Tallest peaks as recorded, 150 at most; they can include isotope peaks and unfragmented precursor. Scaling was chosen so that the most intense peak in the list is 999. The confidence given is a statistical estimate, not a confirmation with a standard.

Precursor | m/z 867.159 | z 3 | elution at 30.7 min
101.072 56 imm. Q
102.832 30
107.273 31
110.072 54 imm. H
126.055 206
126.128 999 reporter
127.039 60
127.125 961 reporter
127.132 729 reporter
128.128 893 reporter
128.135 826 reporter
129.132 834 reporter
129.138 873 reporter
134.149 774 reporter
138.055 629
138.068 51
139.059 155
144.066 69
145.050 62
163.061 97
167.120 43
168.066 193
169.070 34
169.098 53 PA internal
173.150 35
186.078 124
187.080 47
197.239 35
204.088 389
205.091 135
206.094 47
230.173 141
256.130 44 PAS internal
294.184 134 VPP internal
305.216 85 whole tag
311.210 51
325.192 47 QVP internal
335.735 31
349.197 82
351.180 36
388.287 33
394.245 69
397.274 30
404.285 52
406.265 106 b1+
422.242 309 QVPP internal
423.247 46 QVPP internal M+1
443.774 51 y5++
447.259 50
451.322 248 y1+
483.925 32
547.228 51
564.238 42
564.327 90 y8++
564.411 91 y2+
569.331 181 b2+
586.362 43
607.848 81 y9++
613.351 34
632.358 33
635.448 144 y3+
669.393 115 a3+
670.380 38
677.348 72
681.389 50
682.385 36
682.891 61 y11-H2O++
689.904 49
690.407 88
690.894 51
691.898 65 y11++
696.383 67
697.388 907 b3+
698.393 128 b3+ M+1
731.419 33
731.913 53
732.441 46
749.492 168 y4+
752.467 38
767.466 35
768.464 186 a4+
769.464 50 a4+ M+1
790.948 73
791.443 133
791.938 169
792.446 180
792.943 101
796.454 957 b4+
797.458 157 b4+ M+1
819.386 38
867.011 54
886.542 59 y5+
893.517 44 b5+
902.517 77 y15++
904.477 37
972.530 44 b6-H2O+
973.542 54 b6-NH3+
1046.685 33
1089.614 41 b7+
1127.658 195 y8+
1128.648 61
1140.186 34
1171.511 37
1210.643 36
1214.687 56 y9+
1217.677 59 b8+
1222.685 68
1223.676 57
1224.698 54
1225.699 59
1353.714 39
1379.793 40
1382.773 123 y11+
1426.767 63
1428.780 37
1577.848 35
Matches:
1) [+304.2071]-TYQVPPVQPASPGSHNALK[+304.2071]	high, 99%
PTMs: a TMTpro tag on the N-terminus and a TMTpro tag on K19; Formula: C105[13C]14H189N27[15N]4O33; Theoretical neutral mass: 2598.4415 Da; Share of listed intensity explained: 70%; Bond coverage: 14 of 18; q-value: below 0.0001; Observed mass: 2598.455 Da; Order not fixed by the main ion series: P6-V7, P9-A10, P12-S14

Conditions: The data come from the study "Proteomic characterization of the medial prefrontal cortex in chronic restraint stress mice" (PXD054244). The origin of the sample is Mus musculus. Recorded for this sample: material: medial prefrontal cortex. Digestion was done with trypsin. Tandem mass spectra were obtained on Orbitrap Fusion Lumos.